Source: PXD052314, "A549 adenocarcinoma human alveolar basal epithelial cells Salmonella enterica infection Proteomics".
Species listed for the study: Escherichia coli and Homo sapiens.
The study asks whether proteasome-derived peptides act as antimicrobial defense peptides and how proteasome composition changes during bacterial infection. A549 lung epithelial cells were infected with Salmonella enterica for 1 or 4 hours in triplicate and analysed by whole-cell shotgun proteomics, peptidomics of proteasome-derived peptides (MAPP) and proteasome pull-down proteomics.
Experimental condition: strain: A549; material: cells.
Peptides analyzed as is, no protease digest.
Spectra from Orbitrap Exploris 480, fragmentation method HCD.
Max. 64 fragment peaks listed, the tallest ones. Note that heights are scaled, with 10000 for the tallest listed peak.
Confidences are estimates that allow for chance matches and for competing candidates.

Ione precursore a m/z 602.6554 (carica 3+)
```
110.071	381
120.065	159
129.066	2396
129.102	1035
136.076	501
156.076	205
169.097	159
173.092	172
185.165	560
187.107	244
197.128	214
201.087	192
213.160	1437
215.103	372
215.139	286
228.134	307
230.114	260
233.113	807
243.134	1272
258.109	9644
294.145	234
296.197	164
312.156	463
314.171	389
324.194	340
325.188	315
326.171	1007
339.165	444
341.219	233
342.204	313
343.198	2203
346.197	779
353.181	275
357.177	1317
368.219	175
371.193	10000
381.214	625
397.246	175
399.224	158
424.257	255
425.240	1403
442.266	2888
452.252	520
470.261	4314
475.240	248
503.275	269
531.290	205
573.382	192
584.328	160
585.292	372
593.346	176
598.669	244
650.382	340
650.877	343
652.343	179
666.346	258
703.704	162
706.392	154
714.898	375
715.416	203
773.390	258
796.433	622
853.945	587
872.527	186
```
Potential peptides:
1. VDYENANKALDKARAK [probable]
Formula: C77H128N24O26
Share of listed intensity explained: 9%
Protein match: Sorting nexin-6 (SNX6, Q9UNH7)
Protein positions: 318-333
Species: Homo sapiens
Observed mass: 1804.944 Da
Fragment annotation:
129.10,y1-H2O
136.08,Y immonium
187.11,a2
215.10,b2
531.29,y14+++
573.38,y5
593.35,y11++
650.38,y12++
706.39,y13-NH3++
714.90,y13++
796.43,y14++
853.95,y15++
872.53,y8